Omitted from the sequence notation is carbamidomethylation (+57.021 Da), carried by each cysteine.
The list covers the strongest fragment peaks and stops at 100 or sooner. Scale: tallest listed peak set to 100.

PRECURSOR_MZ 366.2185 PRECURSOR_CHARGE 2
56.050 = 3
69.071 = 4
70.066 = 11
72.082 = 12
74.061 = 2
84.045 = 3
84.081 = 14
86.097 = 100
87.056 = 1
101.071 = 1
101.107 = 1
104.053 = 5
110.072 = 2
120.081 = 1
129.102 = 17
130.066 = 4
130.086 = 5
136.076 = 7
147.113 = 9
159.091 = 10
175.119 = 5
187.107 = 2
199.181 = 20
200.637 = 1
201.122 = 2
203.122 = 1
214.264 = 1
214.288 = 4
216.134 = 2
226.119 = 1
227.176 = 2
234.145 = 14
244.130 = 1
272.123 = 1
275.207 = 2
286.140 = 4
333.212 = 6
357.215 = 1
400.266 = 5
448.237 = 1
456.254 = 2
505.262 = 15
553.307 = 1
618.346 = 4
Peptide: LLGDVSK
Confidence in the match: firm, 99%
Alternative assignments: nothing close
Modified residues: none; Theoretical neutral mass: 730.4225 Da; Precursor mass error: -0.1 ppm; Matched intensity: 74%; Bond coverage: 6 of 6; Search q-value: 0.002; Order not shown by the fragments: none
Matched peaks:
m/z 72.082: imm(V)
m/z 84.081: imm(K-NH3)
m/z 86.097: imm(L/I)
m/z 101.107: imm(K)
m/z 129.102: y1-H2O
m/z 130.086: y1-NH3
m/z 147.113: y1
m/z 187.107: internal-VS
m/z 199.181: a2
m/z 216.134: y2-H2O
m/z 227.176: b2
m/z 234.145: y2
m/z 244.130: y5-H2O^2
m/z 272.123: internal-GDV
m/z 286.140: internal-LGD
m/z 333.212: y3
m/z 357.215: prec-H2O^2
m/z 448.237: y4
m/z 505.262: y5
m/z 618.346: y6

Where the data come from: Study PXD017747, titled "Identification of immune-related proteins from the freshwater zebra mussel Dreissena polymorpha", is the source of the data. Species: Dreissena polymorpha. The digestion used trypsin. MS/MS acquired on Q Exactive HF.